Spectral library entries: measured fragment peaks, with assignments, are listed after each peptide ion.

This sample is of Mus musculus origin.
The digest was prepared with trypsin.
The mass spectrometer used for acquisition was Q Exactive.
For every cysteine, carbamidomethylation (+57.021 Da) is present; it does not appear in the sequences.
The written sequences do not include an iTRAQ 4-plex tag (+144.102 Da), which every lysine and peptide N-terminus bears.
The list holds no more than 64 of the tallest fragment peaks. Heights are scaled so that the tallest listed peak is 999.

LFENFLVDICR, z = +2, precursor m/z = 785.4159
110.071 (999) 120.081 (624)[F immonium]
133.043 (73)[C(cam) immonium] 136.076 (480)
145.108 (483)[intact tag] 145.114 (92)
158.092 (61)[y1-NH3] 159.092 (173)
175.119 (486)[y1] 178.211 (93)
183.149 (63) 201.123 (95)
211.144 (76) 230.198 (192)[a1]
233.164 (61)[internal-FL-CO] 258.193 (290)[b1]
261.159 (66)[internal-FL] 274.120 (95)[internal-IC]
277.118 (71)[internal-FE] 291.214 (280)
318.124 (179)[y2-NH3] 328.186 (61)[internal-LVD]
335.149 (108)[y2] 360.200 (67)
371.278 (76) 374.157 (75)
375.202 (60)[internal-NFL] 388.267 (120)
391.160 (102)[internal-FEN] 398.253 (62)
416.262 (71) 424.267 (60)
431.207 (62)[y3-NH3] 442.278 (156)
448.233 (651)[y3] 460.289 (172)
473.283 (82) 475.300 (64)
484.740 (61) 498.739 (111)
534.305 (168)[b3] 550.274 (71)
563.261 (124)[y4] 605.318 (77)
633.314 (110) 640.380 (84)
648.348 (217)[b4] 658.391 (90)
662.331 (86)[y5] 767.418 (60)[a5]
775.411 (144)[y6] 779.404 (71)
795.417 (153)[b5] 819.393 (116)
859.410 (127) 908.498 (60)[b6]
922.483 (178)[y7] 932.479 (74)
993.502 (145) 1019.502 (68)[y8-NH3]
1036.523 (231)[y8] 1165.566 (226)[y9]
1312.634 (375)[y10] 1425.719 (354)
Posterior probability: 99%

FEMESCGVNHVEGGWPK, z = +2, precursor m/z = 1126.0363
100.558 (39) 101.857 (35)
108.876 (36) 109.905 (44)
110.071 (102)[H immonium] 118.953 (38)
119.664 (52) 120.819 (43)
129.297 (48) 132.716 (60)
135.198 (45) 137.523 (48)
138.055 (80) 143.327 (42)
143.350 (49) 144.157 (46)
145.109 (199)[intact tag] 145.114 (76)
149.559 (53) 149.569 (45)
149.579 (49) 149.590 (96)
149.598 (64) 149.609 (170)
149.619 (279) 149.642 (278)
149.652 (164) 149.662 (69)
149.672 (92) 149.693 (53)
149.701 (54) 149.711 (57)
149.889 (53) 160.924 (56)
171.970 (53) 175.119 (69)
194.955 (68) 197.689 (63)
206.783 (65) 212.371 (66)
229.276 (62) 231.052 (60)
291.215 (350)[y1] 292.178 (193)[b1]
388.267 (999)[y2] 421.221 (209)[b2]
432.881 (62) 524.266 (107)[a3]
537.242 (60) 552.262 (129)[b3]
595.340 (81) 681.303 (243)[b4]
768.330 (91)[b5] 771.222 (87)
853.465 (87) 985.386 (90)[b7]
1105.208 (76) 1108.614 (82)
1198.503 (72)[b9] 1321.614 (69)
1505.706 (82) 1844.690 (76)
Posterior probability: 90%

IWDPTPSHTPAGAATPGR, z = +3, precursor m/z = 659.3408
101.071 (120) 102.055 (79)
104.053 (168) 110.071 (803)[H immonium]
120.081 (110) 133.043 (192)
136.076 (750) 145.109 (641)[intact tag]
155.082 (142) 156.077 (121)
158.092 (84)[y1-NH3] 163.118 (299)
175.119 (355)[y1] 193.097 (179)
198.087 (83) 216.098 (127)
224.103 (149) 226.119 (96)[internal-PAG]
228.182 (123) 230.198 (79)[a1]
258.090 (109) 258.193 (209)[b1]
291.215 (999) 295.180 (368)
312.167 (141)[y3-NH3] 329.193 (124)[y3]
348.236 (77) 388.268 (145)
402.246 (190) 409.726 (79)
420.258 (366) 430.240 (101)[y4]
451.227 (87) 474.244 (86)
474.327 (83) 488.244 (180)
509.265 (135)[y11-H2O++] 552.766 (244)
553.268 (245)[y12-NH3++] 559.300 (760)[b3]
583.322 (407) 589.355 (955)
601.307 (102)[y13-H2O++] 603.288 (89)
617.288 (255) 617.789 (282)
629.337 (188)[y7] 641.336 (77)
645.218 (79) 652.300 (117)
683.305 (134) 694.352 (185)
697.301 (158) 697.803 (216)
700.373 (164)[y8] 711.381 (108)
757.399 (143)[b5] 782.418 (81)
797.427 (929)[y9] 854.451 (91)[b6]
869.446 (107) 898.475 (174)[y10]
915.967 (86) 1172.549 (139)
Posterior probability: 99%

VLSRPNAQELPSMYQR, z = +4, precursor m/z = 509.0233
102.055 (54)[E immonium] 110.071 (96)
120.081 (58) 126.055 (29)
136.076 (178)[Y immonium] 145.108 (160)[intact tag]
157.082 (42) 157.097 (36)[internal-PS-CO]
158.092 (31)[y1-NH3] 159.093 (32)
163.119 (47) 175.119 (153)[y1]
185.092 (34)[internal-PS] 191.118 (56)
228.182 (51) 241.082 (34)
244.177 (43)[b1] 286.151 (52)[y2-NH3]
290.214 (34) 291.215 (999)
292.129 (41)[internal-YQ] 301.199 (32)
303.177 (38)[y2] 388.268 (39)
391.186 (66)[y6++] 406.249 (62)[b6++]
414.284 (50) 427.770 (91)
437.212 (35) 438.284 (265)
441.768 (78)[b7++] 448.269 (43)
450.281 (121) 466.241 (142)[y3]
474.284 (68) 485.321 (62)
491.309 (34) 491.800 (219)
500.322 (37) 505.797 (461)[b8++]
545.324 (42) 556.323 (202)
557.297 (38) 561.806 (37)[b9-NH3++]
569.819 (31) 570.318 (577)[b9++]
583.362 (65) 597.282 (134)[y4]
626.862 (76)[b10++] 658.367 (49)
662.342 (65) 684.314 (293)[y5]
694.292 (54) 763.356 (97)[y6-H2O]
781.367 (353)[y6] 860.559 (65)
868.465 (56) 882.530 (34)[b7]
896.460 (72) 967.533 (47)
995.527 (70) 1010.589 (51)[b8]
1111.635 (40)[a9] 1139.628 (66)[b9]
Posterior probability: 99%

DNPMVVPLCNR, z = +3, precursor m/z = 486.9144
102.055 (87) 104.053 (70)[M immonium]
110.071 (533) 120.081 (238)
136.076 (134) 145.108 (404)[intact tag]
158.092 (100)[y1-NH3] 163.118 (161)
175.119 (373)[y1] 183.149 (159)
211.144 (68) 228.182 (100)
230.198 (66) 244.178 (63)
246.156 (97) 258.193 (137)
260.136 (120)[b1] 274.152 (73)
291.215 (999) 301.199 (65)
330.168 (116)[y5++] 347.248 (72)
359.204 (199) 361.220 (102)
371.277 (62) 373.221 (65)
374.179 (614)[b2] 376.231 (91)
386.252 (82) 387.233 (69)
388.268 (83) 390.283 (145)
392.263 (88) 400.268 (61)
402.246 (99) 404.299 (105)
416.262 (65) 420.257 (65)
432.166 (87)[y3-NH3] 444.258 (122)
449.192 (163)[y3] 454.278 (63)
459.269 (100) 460.250 (79)
471.232 (358)[b3] 475.337 (68)
482.309 (82) 490.261 (174)
505.348 (82) 514.310 (88)
530.352 (82) 544.283 (88)
558.300 (382) 562.277 (241)[y4]
574.278 (180)[a4] 589.328 (128)
602.273 (575)[b4] 642.302 (96)[y5-NH3]
659.330 (905)[y5] 671.387 (80)
673.346 (68)[a5] 701.343 (188)[b5]
718.357 (99) 758.399 (96)[y6]
Posterior probability: 99%